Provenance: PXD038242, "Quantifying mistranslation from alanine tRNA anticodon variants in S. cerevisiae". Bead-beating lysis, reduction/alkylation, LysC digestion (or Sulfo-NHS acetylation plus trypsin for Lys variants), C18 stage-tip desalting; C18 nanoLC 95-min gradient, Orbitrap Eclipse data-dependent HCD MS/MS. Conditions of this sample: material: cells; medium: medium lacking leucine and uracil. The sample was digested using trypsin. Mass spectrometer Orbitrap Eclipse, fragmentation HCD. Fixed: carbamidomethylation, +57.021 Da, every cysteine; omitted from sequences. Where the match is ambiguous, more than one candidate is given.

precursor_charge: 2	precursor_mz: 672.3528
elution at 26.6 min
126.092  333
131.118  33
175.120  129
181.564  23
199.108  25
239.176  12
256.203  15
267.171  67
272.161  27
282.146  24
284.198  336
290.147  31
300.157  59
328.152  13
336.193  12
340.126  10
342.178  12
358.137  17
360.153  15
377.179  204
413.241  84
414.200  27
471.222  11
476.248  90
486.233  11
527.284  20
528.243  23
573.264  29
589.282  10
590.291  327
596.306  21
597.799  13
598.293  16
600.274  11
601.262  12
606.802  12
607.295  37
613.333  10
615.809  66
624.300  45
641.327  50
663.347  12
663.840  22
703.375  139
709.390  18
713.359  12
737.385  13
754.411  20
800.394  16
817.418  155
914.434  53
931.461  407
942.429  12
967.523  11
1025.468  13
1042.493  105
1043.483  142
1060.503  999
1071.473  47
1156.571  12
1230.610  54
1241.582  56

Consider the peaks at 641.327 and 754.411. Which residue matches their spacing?
Gap 113.084: leucine or isoleucine (L/I), residue mass 113.084.

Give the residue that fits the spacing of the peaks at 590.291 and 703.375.
The gap amounts to 113.084; the matching residue is leucine or isoleucine (L/I) at residue mass 113.084.

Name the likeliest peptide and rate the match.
{"LK[Acetyl]ENNINVSDR": "99%"}

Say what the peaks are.
126.092: K(ac)-NH3 immonium, 175.120: y1, 256.203: a2, 267.171: b2-NH3, 272.161: internal K[Acetyl]E-CO, 282.146: internal K[Acetyl]E-H2O, 284.198: b2, 290.147: y2, 300.157: internal K[Acetyl]E, 340.126: internal ENN-H2O, 342.178: internal NNI, 358.137: internal ENN, 360.153: y3-NH3, 377.179: y3, 413.241: b3, 414.200: internal K[Acetyl]EN, 471.222: internal ENNI, 476.248: y4, 527.284: b4, 528.243: internal K[Acetyl]ENN, 573.264: y5-NH3, 590.291: y5, 606.802: y10-H2O 2+, 607.295: y10-NH3 2+, 613.333: a5, 615.809: y10 2+, 624.300: b5-NH3, 641.327: b5, 663.347: precursor-H2O 2+, 663.840: precursor-NH3 2+, 703.375: y6, 737.385: b6-NH3, 754.411: b6, 800.394: y7-NH3, 817.418: y7, 914.434: y8-NH3, 931.461: y8, 967.523: b8, 1042.493: y9-H2O, 1043.483: y9-NH3, 1060.503: y9, 1230.610: y10

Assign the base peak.
That's y9 at m/z 1060.503, in other words the last 9 residues (ENNINVSDR), charge 1+.

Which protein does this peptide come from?
Transposon Ty2-LR2 Gag polyprotein (TY2A-LR2, P0C2J6), residues 293 to 303; it is shared, with other genes numbering 21.

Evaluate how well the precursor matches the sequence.
Calc. m/z 672.3493, error +5.2 ppm.

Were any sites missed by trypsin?
None were missed.